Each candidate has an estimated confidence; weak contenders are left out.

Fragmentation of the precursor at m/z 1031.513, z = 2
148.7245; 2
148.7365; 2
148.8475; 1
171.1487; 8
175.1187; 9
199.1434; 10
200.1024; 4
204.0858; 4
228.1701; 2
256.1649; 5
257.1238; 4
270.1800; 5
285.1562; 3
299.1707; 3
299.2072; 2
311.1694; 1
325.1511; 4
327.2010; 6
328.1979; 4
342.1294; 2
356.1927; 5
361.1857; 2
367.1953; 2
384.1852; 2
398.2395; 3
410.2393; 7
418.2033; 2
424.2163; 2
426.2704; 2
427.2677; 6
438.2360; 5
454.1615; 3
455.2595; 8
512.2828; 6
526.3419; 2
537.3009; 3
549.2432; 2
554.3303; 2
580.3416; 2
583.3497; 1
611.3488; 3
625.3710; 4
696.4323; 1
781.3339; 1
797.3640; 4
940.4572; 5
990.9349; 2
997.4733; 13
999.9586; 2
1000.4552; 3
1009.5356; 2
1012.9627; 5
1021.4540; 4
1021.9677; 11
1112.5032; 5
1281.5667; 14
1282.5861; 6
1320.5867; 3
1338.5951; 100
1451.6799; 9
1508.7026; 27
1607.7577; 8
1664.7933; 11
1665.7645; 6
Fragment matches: {"y1 +R": 175.1187, "y3 +AD(cam)": 418.2033, "y4 +M": 549.2432, "y6 +FT": 797.3640, "y8 +SI": 997.4733, "y9 +D": 1112.5032, "y11 +PE": 1338.5951, "y12 +I": 1451.6799, "y13 +G": 1508.7026, "y14 +V": 1607.7577, "y15 +G": 1664.7933, "b2 +VV": 199.1434, "b3 +A": 270.1800, "b4 +Q": 398.2395, "b5 +G": 455.2595, "b6 +V": 554.3303, "b7 +G": 611.3488, "y11-18": 1320.5867, "b5-17": 438.2360, "b6-17": 537.3009, "a2": 171.1487, "a5": 427.2677, "AQ internal": 200.1024, "AQG internal": 257.1238, "QGV internal": 285.1562, "VAQ internal": 299.1707, "GVGI internal": 327.2010, "PED internal": 342.1294, "VAQG internal": 356.1927}
Top hit: VVAQGVGIPEDSIFTMAD(cam)R (65%) / VVAQGVGIPEDSIFTM(cam)ADR (5%)

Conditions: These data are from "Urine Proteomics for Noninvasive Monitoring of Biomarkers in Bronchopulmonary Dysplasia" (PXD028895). In terms of species, the sample is from Homo sapiens. Sample conditions: material: urine; time: within 72 hours of birth; extract: MStern Blotting tryptic digest. Proteins were subjected to digestion with trypsin. Fragment spectra were generated by HCD and measured on Q Exactive.